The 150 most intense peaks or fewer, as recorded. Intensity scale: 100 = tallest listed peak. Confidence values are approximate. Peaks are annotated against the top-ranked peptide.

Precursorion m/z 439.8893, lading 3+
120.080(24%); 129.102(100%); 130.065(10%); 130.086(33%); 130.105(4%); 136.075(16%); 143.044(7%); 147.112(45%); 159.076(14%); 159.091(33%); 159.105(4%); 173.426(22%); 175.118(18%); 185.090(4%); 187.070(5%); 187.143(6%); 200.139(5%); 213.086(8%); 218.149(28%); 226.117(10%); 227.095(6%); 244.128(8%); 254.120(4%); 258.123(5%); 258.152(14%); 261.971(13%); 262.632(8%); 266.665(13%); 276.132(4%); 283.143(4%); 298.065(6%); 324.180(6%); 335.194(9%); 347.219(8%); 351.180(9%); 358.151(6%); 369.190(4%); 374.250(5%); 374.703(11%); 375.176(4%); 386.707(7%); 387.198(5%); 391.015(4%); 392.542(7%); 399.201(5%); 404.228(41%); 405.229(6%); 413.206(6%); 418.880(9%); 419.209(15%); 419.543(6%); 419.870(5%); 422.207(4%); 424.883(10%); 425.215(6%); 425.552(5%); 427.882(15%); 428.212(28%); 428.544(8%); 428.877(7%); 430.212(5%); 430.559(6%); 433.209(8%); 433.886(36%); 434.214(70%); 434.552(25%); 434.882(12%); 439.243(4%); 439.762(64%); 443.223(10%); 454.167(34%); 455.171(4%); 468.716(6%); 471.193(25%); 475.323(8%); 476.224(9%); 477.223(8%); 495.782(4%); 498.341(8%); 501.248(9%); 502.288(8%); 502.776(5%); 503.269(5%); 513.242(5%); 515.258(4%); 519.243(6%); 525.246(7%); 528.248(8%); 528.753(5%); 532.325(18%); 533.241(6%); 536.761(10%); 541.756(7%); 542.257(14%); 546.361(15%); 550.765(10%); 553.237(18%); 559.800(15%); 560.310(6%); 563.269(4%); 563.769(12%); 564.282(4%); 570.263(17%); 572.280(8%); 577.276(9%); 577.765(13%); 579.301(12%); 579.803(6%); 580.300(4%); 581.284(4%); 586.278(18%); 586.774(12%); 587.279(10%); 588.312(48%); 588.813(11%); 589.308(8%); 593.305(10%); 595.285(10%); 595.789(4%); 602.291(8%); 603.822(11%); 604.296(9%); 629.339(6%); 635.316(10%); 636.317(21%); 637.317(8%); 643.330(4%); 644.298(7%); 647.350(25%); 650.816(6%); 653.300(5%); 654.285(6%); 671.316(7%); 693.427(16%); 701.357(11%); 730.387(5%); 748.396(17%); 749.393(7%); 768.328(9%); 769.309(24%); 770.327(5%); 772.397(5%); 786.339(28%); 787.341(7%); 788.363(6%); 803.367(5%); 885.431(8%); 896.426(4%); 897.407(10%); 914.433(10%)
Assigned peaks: 129.10 -> y1-18 | 130.09 -> y1-17 | 130.11 -> y1-18 iso1 | 143.04 -> b1 | 147.11 -> y1 | 159.09 -> imm W | 200.14 -> y2-18 | 218.15 -> y2 | 227.10 -> b4-18^2 | 244.13 -> int. DK | 258.12 -> int. WA | 258.15 -> y4-17^2 | 266.67 -> y4^2 | 298.07 -> b3-17 | 324.18 -> y5^2 | 335.19 -> y8^3 | 374.70 -> y6^2 | 387.20 -> y3-17 | 392.54 -> y10^3 | 404.23 -> y3 | 405.23 -> y3 iso1 | 433.89 -> p-18^3 | 434.21 -> p-17^3 | 434.55 -> p-17^3 iso1 | 434.88 -> p-17^3 iso2 | 454.17 -> b4-17 | 455.17 -> b4-17 iso1 | 471.19 -> b4 | 501.25 -> int. DKWA | 502.29 -> y8^2 | 532.33 -> y4 | 541.76 -> b9-18^2 | 550.77 -> b9^2 | 553.24 -> b5-17 | 559.80 -> y9^2 | 570.26 -> b5 | 577.28 -> b10-18^2 | 577.77 -> b10-17^2 | 579.30 -> y10-18^2 | 579.80 -> y10-18^2 iso1 | 580.30 -> y10-18^2 iso2 | 586.28 -> b10^2 | 586.77 -> b10^2 iso1 | 587.28 -> b10^2 iso2 | 588.31 -> y10^2 | 588.81 -> y10^2 iso1 | 629.34 -> y5-18 | 647.35 -> y5 | 653.30 -> b6-18 | 654.29 -> b6-17 | 671.32 -> b6 | 730.39 -> y6-18 | 748.40 -> y6 | 768.33 -> b7-18 | 769.31 -> b7-17 | 786.34 -> b7 | 787.34 -> b7 iso1 | 896.43 -> b8-18 | 897.41 -> b8-17 | 914.43 -> b8
Top hit: (fo)-NGDRVTDKWAK
Confidence: strong, 85%
PTMs: formylation on the N-terminus; Calculated mass: 1316.6473 Da; Bonds covered: 10 of 10; Observed mass: 1316.646 Da; Residues the ladder does not order: none

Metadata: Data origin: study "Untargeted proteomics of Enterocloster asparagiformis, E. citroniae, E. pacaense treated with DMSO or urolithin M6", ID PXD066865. Recorded for this sample: material: cell lysate; treatment: vehicle (DMSO); time: 4 h. Cleavage enzyme: trypsin. Instrument: Orbitrap Fusion.